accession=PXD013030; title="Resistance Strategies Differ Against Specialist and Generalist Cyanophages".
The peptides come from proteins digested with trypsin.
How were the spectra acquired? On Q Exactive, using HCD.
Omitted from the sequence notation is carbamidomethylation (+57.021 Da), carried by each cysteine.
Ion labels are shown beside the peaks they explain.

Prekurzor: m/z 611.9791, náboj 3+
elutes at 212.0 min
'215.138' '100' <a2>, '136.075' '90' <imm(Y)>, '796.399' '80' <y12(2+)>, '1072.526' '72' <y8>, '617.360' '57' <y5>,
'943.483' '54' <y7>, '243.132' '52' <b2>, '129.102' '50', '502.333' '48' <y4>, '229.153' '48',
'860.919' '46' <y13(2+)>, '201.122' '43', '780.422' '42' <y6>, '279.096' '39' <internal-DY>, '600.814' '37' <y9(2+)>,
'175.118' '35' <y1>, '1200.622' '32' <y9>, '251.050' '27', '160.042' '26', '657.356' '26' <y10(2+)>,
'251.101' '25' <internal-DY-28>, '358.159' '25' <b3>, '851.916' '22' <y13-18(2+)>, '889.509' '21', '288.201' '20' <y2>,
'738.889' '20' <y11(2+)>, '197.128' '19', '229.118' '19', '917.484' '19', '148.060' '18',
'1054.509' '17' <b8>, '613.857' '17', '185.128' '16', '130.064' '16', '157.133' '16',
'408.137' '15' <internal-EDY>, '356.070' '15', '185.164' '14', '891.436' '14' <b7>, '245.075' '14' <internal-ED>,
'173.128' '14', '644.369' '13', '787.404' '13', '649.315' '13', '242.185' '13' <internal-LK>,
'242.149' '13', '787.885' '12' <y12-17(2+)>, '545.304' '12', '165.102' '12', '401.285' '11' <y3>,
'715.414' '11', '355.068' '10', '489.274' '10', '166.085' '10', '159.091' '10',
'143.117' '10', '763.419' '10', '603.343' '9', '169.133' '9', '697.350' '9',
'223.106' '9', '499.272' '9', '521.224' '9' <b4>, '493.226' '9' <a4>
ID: LEDYLKEYYDTILR
Assignment confidence: 0.99
Formula: C85H128N18O27 | Share of listed intensity explained: 64% | Bonds covered: 13 of 13 | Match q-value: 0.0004 | Precursor neutral mass: 1832.915 Da | Order taken from the database: none